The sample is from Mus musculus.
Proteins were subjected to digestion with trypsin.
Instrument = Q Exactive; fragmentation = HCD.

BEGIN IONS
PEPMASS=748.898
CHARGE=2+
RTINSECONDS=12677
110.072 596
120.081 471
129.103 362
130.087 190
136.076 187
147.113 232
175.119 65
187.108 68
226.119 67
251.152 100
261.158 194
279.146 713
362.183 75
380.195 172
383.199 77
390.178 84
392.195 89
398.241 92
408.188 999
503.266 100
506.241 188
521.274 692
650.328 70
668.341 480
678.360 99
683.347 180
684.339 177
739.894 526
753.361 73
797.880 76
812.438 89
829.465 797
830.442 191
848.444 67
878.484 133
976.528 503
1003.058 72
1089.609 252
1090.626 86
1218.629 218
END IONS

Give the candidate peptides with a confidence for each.
(fo)-IHELFPLLNMNK
Posterior probability: 90%
Close rivals: n/a

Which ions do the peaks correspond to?
b3: 408.188
y7: 829.465
b2: 279.146
b4: 521.274
Imm-H: 110.072
precursor-H2O(2+): 739.894
y8: 976.528
b5: 668.341
Imm-F: 120.081
y1-H2O: 129.103
y9: 1089.609
y1: 147.113
b10-H2O: 1218.629
y2: 261.158
y1-NH3: 130.087
y4: 506.241
a3: 380.195
b7: 878.484
b4-H2O: 503.266
a2: 251.152
y11(2+): 678.360
y7-NH3: 812.438
y3: 392.195
b3-H2O: 390.178
b6(2+): 383.199
b5-H2O: 650.328

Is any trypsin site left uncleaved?
Missed cleavages: none.

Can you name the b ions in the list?
b2, b3, b4, b5, b6 and b7.

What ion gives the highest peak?
m/z 408.188: b3, the first 3 residues (IHE), charge 1+.